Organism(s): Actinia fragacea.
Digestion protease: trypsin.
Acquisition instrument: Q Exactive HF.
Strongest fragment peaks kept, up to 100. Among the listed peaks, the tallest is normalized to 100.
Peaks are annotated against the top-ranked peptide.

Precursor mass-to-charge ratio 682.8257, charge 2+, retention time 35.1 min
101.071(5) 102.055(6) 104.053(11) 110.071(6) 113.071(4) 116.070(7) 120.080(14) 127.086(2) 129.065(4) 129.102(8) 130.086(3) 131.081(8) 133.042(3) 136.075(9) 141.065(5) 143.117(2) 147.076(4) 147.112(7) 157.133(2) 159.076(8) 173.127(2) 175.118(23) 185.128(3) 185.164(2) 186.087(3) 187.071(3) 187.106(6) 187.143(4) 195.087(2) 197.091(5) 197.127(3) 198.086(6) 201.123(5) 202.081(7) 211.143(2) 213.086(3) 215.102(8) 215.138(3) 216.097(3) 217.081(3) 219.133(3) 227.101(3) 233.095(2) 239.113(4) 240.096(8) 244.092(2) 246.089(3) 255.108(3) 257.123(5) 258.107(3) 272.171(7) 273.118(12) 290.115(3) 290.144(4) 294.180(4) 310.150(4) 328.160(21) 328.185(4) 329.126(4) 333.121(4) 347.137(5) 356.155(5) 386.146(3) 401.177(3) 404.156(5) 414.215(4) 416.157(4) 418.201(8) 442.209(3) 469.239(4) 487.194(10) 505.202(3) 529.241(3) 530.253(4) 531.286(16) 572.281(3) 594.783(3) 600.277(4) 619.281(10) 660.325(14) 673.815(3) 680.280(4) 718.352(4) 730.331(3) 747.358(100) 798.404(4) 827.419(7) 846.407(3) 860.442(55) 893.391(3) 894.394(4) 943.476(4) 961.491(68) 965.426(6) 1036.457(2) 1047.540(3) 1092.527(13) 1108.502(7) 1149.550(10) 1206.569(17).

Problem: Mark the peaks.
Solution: y1 = 175.12 | y2 = 290.14 | y3 = 418.20 | y4 = 531.29 | y5 = 660.33 | y6 = 747.36 | y7 = 860.44 | y8 = 961.49 | y9 = 1092.53 | y10 = 1149.55 | y11 = 1206.57 | b2 = 159.08 | b3 = 216.10 | b4 = 273.12 | b5 = 404.16 | b6 = 505.20 | y3-NH3 = 401.18 | y6-NH3 = 730.33 | y8-H2O = 943.48 | y11-H2O²⁺ = 594.78 | b2-H2O = 141.07 | b3-H2O = 198.09 | b4-H2O = 255.11 | b5-H2O = 386.15 | b6-H2O = 487.19 | b7-H2O = 600.28 | a2 = 131.08 | p-H2O²⁺ = 673.82 | internal IS-CO = 173.13 | internal TI-CO = 187.14 | internal TI-H2O = 197.13 | internal IS = 201.12 | internal SGG = 202.08 | internal TI = 215.14 | internal SE = 217.08 | internal MT = 233.10 | internal QD = 244.09 | internal GGM = 246.09 | internal GMT = 290.12 | internal SGGM = 333.12 | internal GGMT = 347.14 | Imm-Q = 101.07 | Imm-E = 102.06 | Imm-M = 104.05

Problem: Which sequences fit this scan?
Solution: ASGGMTISELQDR, probability 99%